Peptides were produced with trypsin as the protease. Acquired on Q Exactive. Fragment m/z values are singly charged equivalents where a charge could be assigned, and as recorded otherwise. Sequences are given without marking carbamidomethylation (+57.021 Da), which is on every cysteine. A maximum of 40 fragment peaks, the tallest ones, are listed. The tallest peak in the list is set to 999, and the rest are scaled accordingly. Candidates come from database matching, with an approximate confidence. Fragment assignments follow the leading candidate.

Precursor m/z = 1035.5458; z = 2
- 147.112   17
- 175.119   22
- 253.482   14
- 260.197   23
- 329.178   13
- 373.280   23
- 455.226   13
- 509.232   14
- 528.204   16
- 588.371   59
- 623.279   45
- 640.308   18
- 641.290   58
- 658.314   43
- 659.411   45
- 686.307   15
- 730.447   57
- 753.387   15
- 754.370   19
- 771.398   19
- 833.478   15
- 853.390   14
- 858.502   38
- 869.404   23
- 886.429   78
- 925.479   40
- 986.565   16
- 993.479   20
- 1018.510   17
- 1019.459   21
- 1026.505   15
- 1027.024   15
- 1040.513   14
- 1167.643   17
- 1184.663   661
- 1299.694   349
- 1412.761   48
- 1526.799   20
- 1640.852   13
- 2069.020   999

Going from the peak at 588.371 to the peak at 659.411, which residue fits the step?
The spacing comes out at 71.040. That corresponds to alanine (A), residue mass 71.037.

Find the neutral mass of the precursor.
2069.077 Da, calculated as (m/z − 1.00728) × 2.

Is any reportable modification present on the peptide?
No modifications to list.

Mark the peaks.
mz,ion
147.112,y1 +K
260.197,y2 +I
373.280,y3 +I
588.371,y5 +SQ
659.411,y6 +A
730.447,y7 +A
858.502,y8 +Q
986.565,y9 +Q
1184.663,y11 +PT
1299.694,y12 +D
1412.761,y13 +L
1526.799,y14 +N
1640.852,y15 +N
329.178,b4
658.314,b7 +TNN
771.398,b8 +L
886.429,b9 +D
1167.643,y11-NH3
640.308,b7-H2O
641.290,b7-NH3
753.387,b8-H2O
754.370,b8-NH3
869.404,b9-NH3
1027.024,parent-NH3^2
455.226,internal-PTQQ

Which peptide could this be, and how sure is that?
ISAGTNNLDPTQQAASQIIK - 99%

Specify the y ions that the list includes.
y1, y2, y3, y5, y6, y7, y8, y9, y11, y12, y13, y14 and y15.

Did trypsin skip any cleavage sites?
It has none.